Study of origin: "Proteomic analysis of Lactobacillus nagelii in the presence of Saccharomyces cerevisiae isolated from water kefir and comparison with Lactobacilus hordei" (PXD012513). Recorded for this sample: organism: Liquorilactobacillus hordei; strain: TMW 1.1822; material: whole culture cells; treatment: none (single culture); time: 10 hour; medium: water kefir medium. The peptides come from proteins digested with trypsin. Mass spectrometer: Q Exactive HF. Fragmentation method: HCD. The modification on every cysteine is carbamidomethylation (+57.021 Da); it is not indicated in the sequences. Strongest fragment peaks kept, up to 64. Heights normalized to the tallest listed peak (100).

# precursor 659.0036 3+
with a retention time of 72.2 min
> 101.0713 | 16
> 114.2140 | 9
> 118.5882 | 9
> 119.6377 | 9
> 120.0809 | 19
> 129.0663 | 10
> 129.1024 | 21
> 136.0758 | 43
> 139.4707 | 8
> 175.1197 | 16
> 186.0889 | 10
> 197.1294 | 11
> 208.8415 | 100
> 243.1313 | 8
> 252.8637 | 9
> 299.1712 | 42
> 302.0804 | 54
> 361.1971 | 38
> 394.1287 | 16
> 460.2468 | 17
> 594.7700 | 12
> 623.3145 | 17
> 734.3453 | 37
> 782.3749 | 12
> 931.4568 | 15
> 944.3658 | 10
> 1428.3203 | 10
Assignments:
immonium Q: 101.0713
immonium Y: 136.0758
y1: 175.1197
b3: 299.1712
y4: 460.2468
y5: 623.3145
y13++: 782.3749
y16++: 931.4568
Best hit: IGQILLTHDVM[Oxidation]DYPTSR
Match probability: 0.90
Molecular formula: C86H139N23O28S
Calculated monoisotopic mass: 1973.9881 Da
Matched intensity: 31%
Bond coverage: 6 of 16
From protein: Glutamate 5-kinase (proB, A0A3Q8CDI0)
Location: 100-116
Measured neutral mass: 1973.989 Da
Residues the ladder does not order: G2-Q3, L5-D12, P14-S16